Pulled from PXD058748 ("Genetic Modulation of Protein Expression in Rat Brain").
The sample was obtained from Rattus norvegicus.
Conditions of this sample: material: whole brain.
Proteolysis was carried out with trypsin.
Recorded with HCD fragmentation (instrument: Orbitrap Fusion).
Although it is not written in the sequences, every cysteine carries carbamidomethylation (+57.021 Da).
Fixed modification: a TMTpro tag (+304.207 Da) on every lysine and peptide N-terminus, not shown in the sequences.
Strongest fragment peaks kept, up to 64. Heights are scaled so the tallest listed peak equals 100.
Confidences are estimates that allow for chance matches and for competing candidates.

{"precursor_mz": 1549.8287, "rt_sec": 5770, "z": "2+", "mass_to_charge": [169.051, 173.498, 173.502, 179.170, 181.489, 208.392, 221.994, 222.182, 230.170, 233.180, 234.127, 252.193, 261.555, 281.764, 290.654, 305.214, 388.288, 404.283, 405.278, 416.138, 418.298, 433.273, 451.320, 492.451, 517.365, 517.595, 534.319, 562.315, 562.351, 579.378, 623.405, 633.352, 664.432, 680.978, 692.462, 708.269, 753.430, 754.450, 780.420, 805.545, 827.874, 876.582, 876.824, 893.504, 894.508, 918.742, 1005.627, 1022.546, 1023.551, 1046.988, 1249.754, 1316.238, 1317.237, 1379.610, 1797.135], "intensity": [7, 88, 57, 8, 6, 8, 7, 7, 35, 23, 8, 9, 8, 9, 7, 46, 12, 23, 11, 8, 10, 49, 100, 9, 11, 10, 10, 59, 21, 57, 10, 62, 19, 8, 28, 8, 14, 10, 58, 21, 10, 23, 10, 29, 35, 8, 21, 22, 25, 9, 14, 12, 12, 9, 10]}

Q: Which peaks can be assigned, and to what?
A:
- y1, 451.320
- y2, 579.378
- y3, 692.462
- y4, 805.545
- y5, 876.582
- y6, 1005.627
- b1, 433.273
- b2, 562.315
- b3, 633.352
- b4, 780.420
- b5, 893.504
- b6, 1022.546
- y2-NH3, 562.351
- a1, 405.278
- a2, 534.319
- whole tag, 305.214
- b6 M+1, 1023.551

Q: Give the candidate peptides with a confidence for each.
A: QEAFLENEDLGNSVGSVEALLQK - 0.99

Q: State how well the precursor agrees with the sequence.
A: The error is 0.0 ppm, given a calculated m/z of 1549.8287.

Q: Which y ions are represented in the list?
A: y1, y2, y3, y4, y5 and y6.

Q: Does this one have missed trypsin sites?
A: Zero.

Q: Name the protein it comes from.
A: Spectrin alpha chain, erythrocytic 1 (Spta1, D4A678), residues 493 to 515.